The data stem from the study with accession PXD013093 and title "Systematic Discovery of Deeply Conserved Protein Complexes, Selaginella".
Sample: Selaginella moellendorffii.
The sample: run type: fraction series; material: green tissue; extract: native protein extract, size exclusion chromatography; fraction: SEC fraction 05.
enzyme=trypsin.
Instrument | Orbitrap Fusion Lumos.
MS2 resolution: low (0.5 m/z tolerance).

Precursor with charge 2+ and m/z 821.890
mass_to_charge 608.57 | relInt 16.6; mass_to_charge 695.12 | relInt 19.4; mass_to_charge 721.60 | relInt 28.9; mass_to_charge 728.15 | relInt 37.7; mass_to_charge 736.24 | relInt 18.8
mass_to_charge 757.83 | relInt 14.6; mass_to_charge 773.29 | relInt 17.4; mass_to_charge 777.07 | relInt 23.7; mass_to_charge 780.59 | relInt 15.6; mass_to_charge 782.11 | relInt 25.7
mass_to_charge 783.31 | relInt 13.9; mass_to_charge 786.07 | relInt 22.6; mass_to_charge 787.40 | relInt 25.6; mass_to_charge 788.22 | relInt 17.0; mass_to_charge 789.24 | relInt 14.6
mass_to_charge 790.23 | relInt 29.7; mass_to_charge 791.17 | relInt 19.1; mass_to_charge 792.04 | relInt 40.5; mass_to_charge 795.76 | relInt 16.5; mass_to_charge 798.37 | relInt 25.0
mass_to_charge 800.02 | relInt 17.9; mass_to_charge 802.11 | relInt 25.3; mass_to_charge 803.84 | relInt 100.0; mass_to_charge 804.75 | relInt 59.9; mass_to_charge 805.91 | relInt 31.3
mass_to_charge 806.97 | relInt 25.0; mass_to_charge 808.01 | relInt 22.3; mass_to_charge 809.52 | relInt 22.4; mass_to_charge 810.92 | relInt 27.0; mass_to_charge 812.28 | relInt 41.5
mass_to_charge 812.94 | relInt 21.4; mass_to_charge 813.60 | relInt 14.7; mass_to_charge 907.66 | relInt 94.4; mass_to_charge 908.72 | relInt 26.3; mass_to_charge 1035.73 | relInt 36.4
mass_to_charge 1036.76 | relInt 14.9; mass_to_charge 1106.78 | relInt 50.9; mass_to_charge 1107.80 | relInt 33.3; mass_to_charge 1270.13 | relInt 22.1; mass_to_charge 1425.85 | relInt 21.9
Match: STGQYAQGEFQDIAK
Probability: 0.90
Molecular formula: C71H107N19O26
Monoisotopic mass: 1641.7635 Da
Bonds covered: 6 of 14
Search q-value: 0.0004
Neutral mass: 1641.765 Da
Fragment annotation:
y6: 721.60
y8 +GE: 907.66
y9 +Q: 1035.73
y10 +A: 1106.78
y13 2+ +GQY: 728.15
b6: 608.57
b13: 1425.85
prec-H2O 2+: 812.94
y8 isotope: 908.72
y9 isotope: 1036.76
y10 isotope: 1107.80